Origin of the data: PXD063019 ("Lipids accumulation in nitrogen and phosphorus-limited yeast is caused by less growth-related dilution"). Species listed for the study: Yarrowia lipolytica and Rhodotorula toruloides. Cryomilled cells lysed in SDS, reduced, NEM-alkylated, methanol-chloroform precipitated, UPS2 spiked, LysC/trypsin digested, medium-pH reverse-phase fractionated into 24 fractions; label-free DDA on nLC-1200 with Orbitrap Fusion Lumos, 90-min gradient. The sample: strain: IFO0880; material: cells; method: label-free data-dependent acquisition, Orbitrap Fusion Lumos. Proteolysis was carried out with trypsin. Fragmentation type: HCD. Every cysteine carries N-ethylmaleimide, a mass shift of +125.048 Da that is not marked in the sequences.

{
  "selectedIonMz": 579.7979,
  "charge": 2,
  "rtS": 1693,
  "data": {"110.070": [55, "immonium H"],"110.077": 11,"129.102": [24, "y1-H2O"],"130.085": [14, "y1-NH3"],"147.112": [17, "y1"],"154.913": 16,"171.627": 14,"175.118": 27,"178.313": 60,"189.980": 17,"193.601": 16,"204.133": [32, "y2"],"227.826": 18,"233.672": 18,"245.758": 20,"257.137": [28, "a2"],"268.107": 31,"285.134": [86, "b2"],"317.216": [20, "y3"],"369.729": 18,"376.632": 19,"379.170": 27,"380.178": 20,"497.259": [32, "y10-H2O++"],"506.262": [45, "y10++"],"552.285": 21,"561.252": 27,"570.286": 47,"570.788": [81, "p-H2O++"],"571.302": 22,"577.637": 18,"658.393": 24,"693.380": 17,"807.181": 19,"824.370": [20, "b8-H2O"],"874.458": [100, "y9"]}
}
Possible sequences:
1. FHTDAAQAIGK (99%)
Mods: none
Formula: C51H79N15O16
Calculated mass: 1157.5829 Da
Precursor error: -1.4 ppm
Stretches of unproven order: T3-A8